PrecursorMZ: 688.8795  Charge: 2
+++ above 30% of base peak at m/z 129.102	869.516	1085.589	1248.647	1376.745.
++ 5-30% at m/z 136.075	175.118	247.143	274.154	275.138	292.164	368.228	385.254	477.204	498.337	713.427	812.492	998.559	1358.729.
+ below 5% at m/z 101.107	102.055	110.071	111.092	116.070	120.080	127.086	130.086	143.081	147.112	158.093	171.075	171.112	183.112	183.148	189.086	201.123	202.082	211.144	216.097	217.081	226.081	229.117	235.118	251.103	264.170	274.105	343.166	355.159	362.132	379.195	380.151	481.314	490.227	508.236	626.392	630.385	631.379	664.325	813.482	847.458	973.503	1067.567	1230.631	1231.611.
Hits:
#1 KYSEGVSQLPLR, probability 0.99
Monoisotopic mass: 1375.7460 Da | Error: -1.1 ppm | Cleavages seen: 10 of 11 | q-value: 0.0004 | Source protein: Bifunctional phosphoribosylaminoimidazolecarboxamide formyltransferase/IMP cyclohydrolase (DASC09_018750, A0AAV5QJJ6) | Position in protein: 193-204 | Residues whose order the peaks leave open: P10-L11
Identified fragments: 101.107 -> a1+, 102.055 -> Imm-E, 136.075 -> Imm-Y, 158.093 -> y1-NH3+, 175.118 -> y1+, 183.148 -> LP-CO internal, 189.086 -> SE-CO internal, 211.144 -> LP internal, 216.097 -> SQ internal, 217.081 -> SE internal, 251.103 -> YS internal, 264.170 -> a2+, 274.154 -> b2-H2O+, 275.138 -> b2-NH3+, 292.164 -> b2+, 368.228 -> y3-NH3+, 379.195 -> b3+, 385.254 -> y3+, 481.314 -> y4-NH3+, 490.227 -> b4-H2O+, 498.337 -> y4+, 508.236 -> b4+, 626.392 -> y5+, 664.325 -> b6+, 713.427 -> y6+, 812.492 -> y7+, 869.516 -> y8+, 998.559 -> y9+, 1085.589 -> y10+, 1230.631 -> y11-H2O+, 1248.647 -> y11+, 1376.745 -> precursor+

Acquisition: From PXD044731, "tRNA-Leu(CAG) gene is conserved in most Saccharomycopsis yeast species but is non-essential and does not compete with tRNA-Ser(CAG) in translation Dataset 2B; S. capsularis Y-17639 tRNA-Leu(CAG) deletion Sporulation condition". Material from Saccharomycopsis capsularis was analysed. The digest was prepared with trypsin. Instrument for these spectra: Q Exactive. Fragment m/z values are singly charged equivalents where a charge could be assigned, and as recorded otherwise.